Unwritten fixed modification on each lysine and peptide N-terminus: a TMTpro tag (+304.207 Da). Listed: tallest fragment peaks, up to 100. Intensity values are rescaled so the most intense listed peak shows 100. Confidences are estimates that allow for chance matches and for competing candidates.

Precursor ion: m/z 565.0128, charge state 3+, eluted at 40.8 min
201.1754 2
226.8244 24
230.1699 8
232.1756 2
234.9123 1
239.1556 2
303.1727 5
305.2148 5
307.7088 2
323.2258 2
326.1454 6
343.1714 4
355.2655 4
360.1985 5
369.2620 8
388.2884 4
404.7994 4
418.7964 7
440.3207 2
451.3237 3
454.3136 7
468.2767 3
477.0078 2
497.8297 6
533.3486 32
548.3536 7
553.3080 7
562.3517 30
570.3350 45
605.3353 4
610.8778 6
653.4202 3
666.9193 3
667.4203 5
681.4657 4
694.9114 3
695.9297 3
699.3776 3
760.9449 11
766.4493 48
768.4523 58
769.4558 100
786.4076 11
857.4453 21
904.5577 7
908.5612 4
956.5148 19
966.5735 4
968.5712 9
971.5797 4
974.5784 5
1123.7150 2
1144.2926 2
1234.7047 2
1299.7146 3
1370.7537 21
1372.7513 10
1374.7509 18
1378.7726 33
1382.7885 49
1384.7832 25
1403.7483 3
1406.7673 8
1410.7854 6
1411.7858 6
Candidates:
1. KVASEPIGQR [0.99]
PTMs: only the fixed ones; Monoisotopic mass: 1692.0179 Da; Precursor mass error: -0.8 ppm; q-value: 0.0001; Residues the ladder does not order: Q9-R10
Fragment annotation: 305.21 -> whole tag; 343.17 -> y3-NH3; 360.20 -> y3; 369.26 -> b1^2; 418.80 -> b2^2; 454.31 -> b3^2; 497.83 -> b4^2; 553.31 -> y5-NH3; 562.35 -> b5^2; 570.34 -> y5; 610.88 -> b6^2; 667.42 -> b7^2; 695.93 -> b8^2; 699.38 -> y6; 786.41 -> y7; 857.45 -> y8; 956.51 -> y9

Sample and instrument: Digestion enzyme: trypsin. Spectra from Orbitrap Fusion Lumos.